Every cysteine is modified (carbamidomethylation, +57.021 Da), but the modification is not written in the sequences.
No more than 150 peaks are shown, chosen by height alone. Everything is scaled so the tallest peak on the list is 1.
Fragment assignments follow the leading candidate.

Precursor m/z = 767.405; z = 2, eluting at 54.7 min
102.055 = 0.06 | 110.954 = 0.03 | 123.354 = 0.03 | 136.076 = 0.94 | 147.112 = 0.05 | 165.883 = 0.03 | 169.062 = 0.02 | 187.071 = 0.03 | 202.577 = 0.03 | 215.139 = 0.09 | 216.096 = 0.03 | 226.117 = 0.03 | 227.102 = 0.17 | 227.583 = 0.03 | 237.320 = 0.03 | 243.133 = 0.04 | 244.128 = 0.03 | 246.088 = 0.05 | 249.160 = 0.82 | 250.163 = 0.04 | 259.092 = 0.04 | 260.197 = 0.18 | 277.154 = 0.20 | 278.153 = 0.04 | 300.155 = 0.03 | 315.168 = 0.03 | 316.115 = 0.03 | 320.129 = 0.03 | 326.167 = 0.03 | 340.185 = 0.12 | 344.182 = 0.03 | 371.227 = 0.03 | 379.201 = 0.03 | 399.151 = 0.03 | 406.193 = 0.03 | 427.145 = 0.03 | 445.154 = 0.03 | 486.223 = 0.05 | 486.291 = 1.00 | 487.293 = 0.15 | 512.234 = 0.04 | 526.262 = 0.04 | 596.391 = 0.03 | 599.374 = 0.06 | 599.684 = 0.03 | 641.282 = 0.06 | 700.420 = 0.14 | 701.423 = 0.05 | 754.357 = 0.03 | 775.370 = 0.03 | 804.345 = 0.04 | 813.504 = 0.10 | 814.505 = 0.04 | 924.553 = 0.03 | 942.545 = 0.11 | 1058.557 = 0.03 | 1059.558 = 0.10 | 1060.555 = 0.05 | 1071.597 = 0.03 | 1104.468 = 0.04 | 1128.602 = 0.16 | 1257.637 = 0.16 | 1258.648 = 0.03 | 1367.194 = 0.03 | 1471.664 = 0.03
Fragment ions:
y1 147.112
y2 260.197
y4 486.291
y5 599.374
y6 700.420
y7 813.504
y8 942.545
y9 1071.597
y10 1128.602
y11 1257.637
b2 277.154
b3 406.193
y3-H2O 371.227
y8-H2O 924.553
a2 249.160
int. EG-H2O 169.062
int. EG 187.071
int. IT 215.139
int. PE 227.102
int. LE 243.133
int. EE 259.092
int. LEG 300.155
int. EGE 316.115
int. EIT-H2O 326.167
int. IPE 340.185
int. EIT 344.182
int. EGEE 445.154
E immonium 102.055
Y immonium 136.076
a2 isotope 250.163
y4 isotope 487.293
y6 isotope 701.423
y7 isotope 814.505
y11 isotope 1258.648
Top hit: YLEGEEITIPELK [near certain, 99%]
Mods: none
Cleavages seen: 10 of 12
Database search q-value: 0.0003

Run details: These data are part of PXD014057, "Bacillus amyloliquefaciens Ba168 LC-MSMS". This sample is of Bacillus amyloliquefaciens origin. Sample details: strain: Ba168 (CGMCC 6462); material: culture supernatant proteins; medium: inorganic nitrogen medium (glucose, ammonium sulfate); time: 72 h; extract: ammonium sulfate precipitate, tryptic digest. Digest: trypsin. Run on Q Exactive.